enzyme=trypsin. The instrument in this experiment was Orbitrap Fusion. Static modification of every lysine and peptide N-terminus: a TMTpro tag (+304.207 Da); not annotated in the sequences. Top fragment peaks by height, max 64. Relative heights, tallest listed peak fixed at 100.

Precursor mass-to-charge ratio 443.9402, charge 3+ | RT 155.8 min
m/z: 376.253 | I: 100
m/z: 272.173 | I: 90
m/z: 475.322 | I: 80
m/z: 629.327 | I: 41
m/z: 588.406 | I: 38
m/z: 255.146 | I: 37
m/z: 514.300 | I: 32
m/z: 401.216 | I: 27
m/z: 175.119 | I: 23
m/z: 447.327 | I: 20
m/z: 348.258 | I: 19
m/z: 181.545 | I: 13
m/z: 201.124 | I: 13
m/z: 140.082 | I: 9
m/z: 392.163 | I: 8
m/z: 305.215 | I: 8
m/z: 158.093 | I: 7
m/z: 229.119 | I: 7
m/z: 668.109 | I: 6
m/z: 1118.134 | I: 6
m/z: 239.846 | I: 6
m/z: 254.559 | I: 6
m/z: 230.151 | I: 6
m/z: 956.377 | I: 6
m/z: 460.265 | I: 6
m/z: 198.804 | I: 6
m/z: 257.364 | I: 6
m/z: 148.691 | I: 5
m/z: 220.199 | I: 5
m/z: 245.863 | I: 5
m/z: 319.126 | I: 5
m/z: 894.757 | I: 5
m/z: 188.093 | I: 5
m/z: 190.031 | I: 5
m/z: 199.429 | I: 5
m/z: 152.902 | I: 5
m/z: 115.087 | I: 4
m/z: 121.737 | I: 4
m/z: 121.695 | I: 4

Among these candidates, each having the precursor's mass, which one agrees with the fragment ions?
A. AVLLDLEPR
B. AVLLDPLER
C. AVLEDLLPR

It is A, AVLLDLEPR.

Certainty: 99%
Ions assigned: {"175.119": "y1", "272.173": "y2", "401.216": "y3", "514.300": "y4", "629.327": "y5", "376.253": "b1", "475.322": "b2", "588.406": "b3", "158.093": "y1-NH3", "255.146": "y2-NH3", "348.258": "a1", "447.327": "a2", "201.124": "int(LD-CO)", "229.119": "int(LD)", "305.215": "intact tag"}